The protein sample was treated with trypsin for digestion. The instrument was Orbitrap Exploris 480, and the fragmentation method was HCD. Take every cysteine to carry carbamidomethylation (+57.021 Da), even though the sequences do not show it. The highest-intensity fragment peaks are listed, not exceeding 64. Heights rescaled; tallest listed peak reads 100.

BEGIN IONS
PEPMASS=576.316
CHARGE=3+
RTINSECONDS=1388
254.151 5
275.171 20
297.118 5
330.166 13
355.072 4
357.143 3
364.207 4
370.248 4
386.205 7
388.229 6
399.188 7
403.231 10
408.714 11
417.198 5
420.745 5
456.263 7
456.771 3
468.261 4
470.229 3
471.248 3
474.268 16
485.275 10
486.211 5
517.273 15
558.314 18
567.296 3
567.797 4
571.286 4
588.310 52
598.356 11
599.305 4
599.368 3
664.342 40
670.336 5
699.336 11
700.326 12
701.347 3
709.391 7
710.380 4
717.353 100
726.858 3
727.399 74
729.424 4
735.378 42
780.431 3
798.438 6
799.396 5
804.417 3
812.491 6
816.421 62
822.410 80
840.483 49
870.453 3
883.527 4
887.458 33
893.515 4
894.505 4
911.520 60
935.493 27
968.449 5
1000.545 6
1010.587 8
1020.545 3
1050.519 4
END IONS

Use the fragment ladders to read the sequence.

The neutral mass calculated from the precursor m/z 576.316 and charge 3+ is 1725.926 Da.

y series, read from the C-terminus, beginning at water plus a proton (19.018):
y? 275.171: +256.153 = a gap (could be K + Q, in either order)
y? 403.231: +128.060 = Q
y? 474.268: +71.037 = A
y? 588.310: +114.042 = N
y? 717.353: +129.043 = E
y? 816.421: +99.068 = V
y? 887.458: +71.037 = A
y? 1000.545: +113.087 = L/I
Delta (MH+ - last y): 726.39 = a gap that this step does not resolve

b series | from N-terminus | start H+ (1.007):
b? 370.248: +369.241 = a gap that this step does not resolve
b? 485.275: +115.027 = D
b? 598.356: +113.081 = L/I
b? 727.399: +129.043 = E
b? 840.483: +113.084 = L/I
b? 911.520: +71.037 = A
b? 1010.587: +99.067 = V

Partial sequence: {369.241}DLELAVENAQ{256.153}. Any L could be I.

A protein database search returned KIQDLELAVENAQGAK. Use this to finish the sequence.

KIQ weighs 369.238, for the gap of 369.241.
GAK weighs 256.154, for the gap of 256.153.
Calculated mass 1725.926 Da; observed 1725.926 Da.

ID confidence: 99%
Matched peaks: 275.171 = y3; 364.207 = b6²⁺; 370.248 = b3; 386.205 = y4-NH3; 403.231 = y4; 408.714 = y8²⁺; 420.745 = b7²⁺; 456.263 = b8²⁺; 471.248 = int DLEL; 474.268 = y5; 485.275 = b4; 571.286 = y6-NH3; 588.310 = y6; 598.356 = b5; 699.336 = y7-H2O; 700.326 = y7-NH3; 709.391 = b6-H2O; 717.353 = y7; 727.399 = b6; 799.396 = y8-NH3; 812.491 = a7; 816.421 = y8; 840.483 = b7; 883.527 = a8; 887.458 = y9; 893.515 = b8-H2O; 911.520 = b8; 1000.545 = y10; 1010.587 = b9
Probable co-eluting peptide: TDLSAFENVR [z=2] - 330.166 = b3; 388.229 = y3; 417.198 = b4; 517.273 = y4; 664.342 = y5; 735.378 = y6; 822.410 = y7; 935.493 = y8; 1050.519 = y9